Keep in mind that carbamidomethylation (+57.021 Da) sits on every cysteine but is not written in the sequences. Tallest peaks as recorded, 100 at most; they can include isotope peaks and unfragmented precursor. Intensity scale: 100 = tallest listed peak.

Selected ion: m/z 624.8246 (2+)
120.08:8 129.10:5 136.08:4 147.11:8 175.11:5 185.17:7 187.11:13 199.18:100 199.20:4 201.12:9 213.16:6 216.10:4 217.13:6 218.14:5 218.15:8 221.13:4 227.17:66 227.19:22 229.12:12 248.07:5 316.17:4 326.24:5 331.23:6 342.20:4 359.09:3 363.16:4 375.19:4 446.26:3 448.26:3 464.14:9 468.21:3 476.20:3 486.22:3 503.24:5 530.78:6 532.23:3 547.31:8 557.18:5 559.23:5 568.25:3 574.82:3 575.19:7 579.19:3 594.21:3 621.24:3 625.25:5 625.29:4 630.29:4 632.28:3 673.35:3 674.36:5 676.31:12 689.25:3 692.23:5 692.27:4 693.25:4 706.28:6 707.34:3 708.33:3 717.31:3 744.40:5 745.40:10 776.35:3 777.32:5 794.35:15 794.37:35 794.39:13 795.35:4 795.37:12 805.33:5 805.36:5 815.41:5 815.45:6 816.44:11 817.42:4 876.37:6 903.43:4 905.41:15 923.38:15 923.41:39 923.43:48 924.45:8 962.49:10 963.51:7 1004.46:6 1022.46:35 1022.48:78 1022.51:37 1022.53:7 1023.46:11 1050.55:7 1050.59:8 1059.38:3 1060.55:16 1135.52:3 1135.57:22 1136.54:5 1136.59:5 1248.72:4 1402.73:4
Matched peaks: a2 = 199.18 | y9 = 1022.48 | b2 = 227.17 | y8 = 923.41 | y7 = 794.37 | y10 = 1135.57 | y8-18 = 905.41 | y7 isotope = 795.37 | internal VE = 229.12 | y1 = 147.11 | y5 = 547.31 | y2 = 218.15 | y3 = 331.23 | y9-18 = 1004.46 | y1-18 = 129.10 | b3 = 326.24 | y9-17^2 = 503.24 | internal LVE = 342.20 | y6 = 707.34 | y7-18 = 776.35 | y4 = 446.26
Candidates:
  ILVESCTDIAK	firm, 99%
Formula: C53H93N13O19S | Precursor mass error: -6.8 ppm

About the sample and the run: enzyme=trypsin. The mass spectrometer used for acquisition was Orbitrap Fusion.